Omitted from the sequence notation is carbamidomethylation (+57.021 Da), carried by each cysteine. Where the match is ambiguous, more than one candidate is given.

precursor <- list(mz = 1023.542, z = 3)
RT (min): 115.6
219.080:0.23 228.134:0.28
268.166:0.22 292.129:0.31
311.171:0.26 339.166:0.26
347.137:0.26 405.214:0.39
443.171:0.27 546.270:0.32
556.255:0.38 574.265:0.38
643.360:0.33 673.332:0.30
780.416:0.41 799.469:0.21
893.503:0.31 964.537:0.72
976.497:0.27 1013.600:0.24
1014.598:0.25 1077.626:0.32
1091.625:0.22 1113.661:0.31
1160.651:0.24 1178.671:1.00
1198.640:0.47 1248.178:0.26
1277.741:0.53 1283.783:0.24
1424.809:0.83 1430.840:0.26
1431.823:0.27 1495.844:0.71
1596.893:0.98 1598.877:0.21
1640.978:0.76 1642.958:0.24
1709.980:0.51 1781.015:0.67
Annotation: 643.36 (y6), 780.42 (y7 +H), 893.50 (y8 +L), 964.54 (y9 +A), 1077.63 (y10 +I), 1178.67 (y11 +T), 1277.74 (y12 +V), 1424.81 (y13 +F), 1495.84 (y14 +A), 1596.89 (y15 +T), 1709.98 (y16 +L), 1781.02 (y17 +A), 1198.64 (y23 2+), 1248.18 (y24 2+ +V), 219.08 (b2 +SM), 347.14 (b3 +Q), 574.27 (b6 +GGL), 673.33 (b7 +V), 1160.65 (y11-H2O), 443.17 (b5-H2O), 556.26 (b6-H2O), 546.27 (a6), 228.13 (int(GGL))
Peptide call: SMQGGLVGNDETVALTAFVTIALHHGLAVF (probable, 90%)
PTMs: none; Formula: C138H218N36O41S; Monoisotopic mass: 3067.5801 Da; Explained intensity: 69%; Observed mass: 3067.604 Da; Residues the ladder does not order: S1-M2, G4-L6, G8-V13, H25-F30

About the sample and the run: Species of origin: Homo sapiens. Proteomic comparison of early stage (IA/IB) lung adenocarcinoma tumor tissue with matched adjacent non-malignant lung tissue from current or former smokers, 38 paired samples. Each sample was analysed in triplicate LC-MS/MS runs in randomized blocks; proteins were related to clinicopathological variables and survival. Sample conditions: material: lung tissue; clinical group: lung adenocarcinoma tumor; method: nanoLC-MS/MS, Q Exactive Plus, data-dependent, label-free. Fragmentation was done with HCD.